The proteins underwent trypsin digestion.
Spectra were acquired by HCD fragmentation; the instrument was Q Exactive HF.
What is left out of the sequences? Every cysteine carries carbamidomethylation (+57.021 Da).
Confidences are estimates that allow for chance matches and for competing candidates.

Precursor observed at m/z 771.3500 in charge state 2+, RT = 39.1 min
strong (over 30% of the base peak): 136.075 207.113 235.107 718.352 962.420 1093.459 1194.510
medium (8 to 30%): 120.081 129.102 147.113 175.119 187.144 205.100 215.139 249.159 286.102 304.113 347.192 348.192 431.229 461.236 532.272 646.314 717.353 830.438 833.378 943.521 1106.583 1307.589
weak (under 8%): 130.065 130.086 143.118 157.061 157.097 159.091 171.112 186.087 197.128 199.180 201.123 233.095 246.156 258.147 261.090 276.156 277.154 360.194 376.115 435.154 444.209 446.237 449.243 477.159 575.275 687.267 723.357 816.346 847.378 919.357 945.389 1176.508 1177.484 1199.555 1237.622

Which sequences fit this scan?
1. AYLTMEDWANAEK (confidence 99%)

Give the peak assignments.
y1-H2O at 129.10, y1-NH3 at 130.09, imm(Y) at 136.08, y1 at 147.11, imm(W) at 159.09, internal AN at 186.09, internal LT-CO at 187.14, internal LT-H2O at 197.13, internal TM-CO at 205.10, a2 at 207.11, internal LT at 215.14, internal TM at 233.10, b2 at 235.11, internal YL-CO at 249.16, y2-H2O at 258.15, internal ME at 261.09, y2 at 276.16, internal YL at 277.15, y3 at 347.19, b3 at 348.19, internal MED at 376.12, b4-H2O at 431.23, y4-NH3 at 444.21, b4 at 449.24, y4 at 461.24, y5 at 532.27, y6 at 718.35, y7-NH3 at 816.35, y7 at 833.38, y8-NH3 at 945.39, y8 at 962.42, y9 at 1093.46, y10-H2O at 1176.51, y10 at 1194.51, y11 at 1307.59

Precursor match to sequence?
The m/z calculates to 771.3507, so the error is -0.9 ppm.

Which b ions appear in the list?
b2, b3 and b4.

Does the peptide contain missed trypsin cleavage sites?
Missed sites: 0.

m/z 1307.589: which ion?
Peak m/z 1307.589 -> y11: the last 11 residues (LTMEDWANAEK), charge 1+.